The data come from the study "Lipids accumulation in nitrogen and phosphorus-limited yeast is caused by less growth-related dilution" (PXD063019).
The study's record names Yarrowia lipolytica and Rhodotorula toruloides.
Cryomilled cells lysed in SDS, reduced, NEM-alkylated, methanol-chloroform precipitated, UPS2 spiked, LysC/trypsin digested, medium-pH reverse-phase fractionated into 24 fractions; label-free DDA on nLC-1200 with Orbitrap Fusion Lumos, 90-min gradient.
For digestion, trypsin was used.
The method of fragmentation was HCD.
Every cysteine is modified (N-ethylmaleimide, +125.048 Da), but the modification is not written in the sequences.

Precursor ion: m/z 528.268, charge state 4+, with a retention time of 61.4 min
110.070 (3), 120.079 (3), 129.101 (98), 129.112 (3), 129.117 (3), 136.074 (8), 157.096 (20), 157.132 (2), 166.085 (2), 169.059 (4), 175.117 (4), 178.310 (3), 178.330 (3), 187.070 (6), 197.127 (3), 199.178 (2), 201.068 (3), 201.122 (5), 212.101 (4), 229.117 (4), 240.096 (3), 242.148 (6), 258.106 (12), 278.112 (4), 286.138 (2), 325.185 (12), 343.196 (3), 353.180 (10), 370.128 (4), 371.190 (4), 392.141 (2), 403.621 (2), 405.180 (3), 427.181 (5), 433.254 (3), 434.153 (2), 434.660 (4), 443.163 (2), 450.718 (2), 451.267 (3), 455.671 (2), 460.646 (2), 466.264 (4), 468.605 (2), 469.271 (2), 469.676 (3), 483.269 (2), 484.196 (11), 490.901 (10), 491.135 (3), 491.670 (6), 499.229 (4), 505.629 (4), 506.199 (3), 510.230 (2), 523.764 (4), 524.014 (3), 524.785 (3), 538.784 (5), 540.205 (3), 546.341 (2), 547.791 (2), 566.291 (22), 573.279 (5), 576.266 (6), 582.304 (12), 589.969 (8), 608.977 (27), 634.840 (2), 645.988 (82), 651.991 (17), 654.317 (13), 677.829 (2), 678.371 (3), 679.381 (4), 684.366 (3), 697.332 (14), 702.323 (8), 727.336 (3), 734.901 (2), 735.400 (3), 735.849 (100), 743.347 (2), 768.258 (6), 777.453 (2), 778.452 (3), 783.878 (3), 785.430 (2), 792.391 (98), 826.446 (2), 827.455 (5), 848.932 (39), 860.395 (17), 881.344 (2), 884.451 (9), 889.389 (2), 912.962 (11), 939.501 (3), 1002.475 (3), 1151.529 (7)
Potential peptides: {"GVEGALLYRPGHYDMLYR": 0.99}
Calculated mass: 2109.0466 Da
Matched intensity: 77%
Bonds covered: 14 of 17
Source protein: ubiquitinyl hydrolase 1 (AAT19DRAFT_10555, A0A2S9ZZ36)
Location: 285-302
Protein's organism: Rhodotorula toruloides
Precursor neutral mass: 2109.043 Da
Ion assignments: 175.12 -> y1, 451.27 -> y3, 582.30 -> y4, 697.33 -> y5, 860.40 -> y6, 499.23 -> y7^2, 1151.53 -> y9, 576.27 -> y9^2, 654.32 -> y10^2, 735.85 -> y11^2, 490.90 -> y11^3, 792.39 -> y12^2, 848.93 -> y13^2, 566.29 -> y13^3, 884.45 -> y14^2, 589.97 -> y14^3, 912.96 -> y15^2, 608.98 -> y15^3, 651.99 -> y16^3, 157.10 -> b2, 286.14 -> b3, 645.99 -> b17^3, 433.25 -> y3-H2O, 727.34 -> y11-NH3^2, 783.88 -> y12-NH3^2, 129.10 -> a2, 523.76 -> precursor-H2O^4, 524.01 -> precursor-NH3^4, 169.06 -> internal EG-H2O, 187.07 -> internal EG, 201.12 -> internal VE-CO, 229.12 -> internal VE, 240.10 -> internal EGA-H2O, 242.15 -> internal GAL, 258.11 -> internal EGA, 371.19 -> internal EGAL, 546.34 -> internal LLYR, 110.07 -> imm(H), 129.11 -> imm(R), 136.07 -> imm(Y)
Further peaks fit a co-eluting peptide: HGETDCLECIGR (3+, m/z 528.22): 540.21 -> b5, 573.28 -> y4, 702.32 -> y5, 768.26 -> b6, 881.34 -> b7